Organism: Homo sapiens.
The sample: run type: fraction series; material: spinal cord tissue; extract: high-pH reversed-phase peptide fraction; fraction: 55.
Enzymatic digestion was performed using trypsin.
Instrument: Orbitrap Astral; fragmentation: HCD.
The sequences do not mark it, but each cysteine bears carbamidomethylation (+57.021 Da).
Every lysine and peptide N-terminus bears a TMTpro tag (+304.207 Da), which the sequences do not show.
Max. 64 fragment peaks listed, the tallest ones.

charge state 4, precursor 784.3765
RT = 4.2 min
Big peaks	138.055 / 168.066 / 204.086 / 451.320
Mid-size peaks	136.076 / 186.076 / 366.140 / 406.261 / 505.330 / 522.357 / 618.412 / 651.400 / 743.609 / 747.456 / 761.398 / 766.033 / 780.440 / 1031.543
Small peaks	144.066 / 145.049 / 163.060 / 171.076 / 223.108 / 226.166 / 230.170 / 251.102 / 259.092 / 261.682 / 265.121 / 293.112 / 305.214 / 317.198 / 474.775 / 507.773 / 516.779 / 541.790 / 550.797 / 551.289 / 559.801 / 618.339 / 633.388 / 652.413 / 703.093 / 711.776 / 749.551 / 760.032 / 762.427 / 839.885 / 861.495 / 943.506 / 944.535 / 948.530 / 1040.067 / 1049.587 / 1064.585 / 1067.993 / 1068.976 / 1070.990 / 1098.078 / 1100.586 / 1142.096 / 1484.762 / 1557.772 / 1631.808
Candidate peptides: {"TVLEN[Glycan:HexNAc2Hex4]STSYEEAK via the M+1 peak": "highly likely, 90%"}
Mods: an N-glycan of composition HexNAc2Hex4 on N5; Chemical formula: C118[13C]14H215N19[15N]4O62; Calculated monoisotopic mass: 3132.4729 Da; Share of listed intensity explained: 79%; Backbone bonds with an ion: 12 of 12; Protein match: Acid ceramidase (ASAH1, Q13510); Residues: 255-267; Protein's organism: Homo sapiens
What each peak is:
| m/z | ion |
|---|---|
| 136.076 | immonium Y |
| 138.055 | oxonium HexNAc fragment |
| 144.066 | oxonium HexNAc fragment |
| 168.066 | oxonium HexNAc-2H2O |
| 186.076 | oxonium HexNAc-H2O |
| 204.086 | oxonium HexNAc |
| 223.108 | internal SY-CO |
| 226.166 | y1++ |
| 251.102 | internal SY |
| 259.092 | internal EE |
| 261.682 | y2++ |
| 293.112 | internal YE |
| 305.214 | whole tag |
| 317.198 | y3-H2O++ |
| 366.140 | oxonium HexHexNAc |
| 406.261 | b1 |
| 451.320 | y1 |
| 505.330 | b2 |
| 522.357 | y2 |
| 618.412 | b3 |
| 633.388 | y3-H2O |
| 651.400 | y3 |
| 703.093 | Y4++++ |
| 743.609 | Y5++++ |
| 747.456 | b4 |
| 761.398 | Y1+++ |
| 762.427 | y4-H2O |
| 780.440 | y4 |
| 861.495 | b5 |
| 943.506 | y5 |
| 948.530 | b6 |
| 1040.067 | Y0++ |
| 1049.587 | b7 |
| 1557.772 | b11 |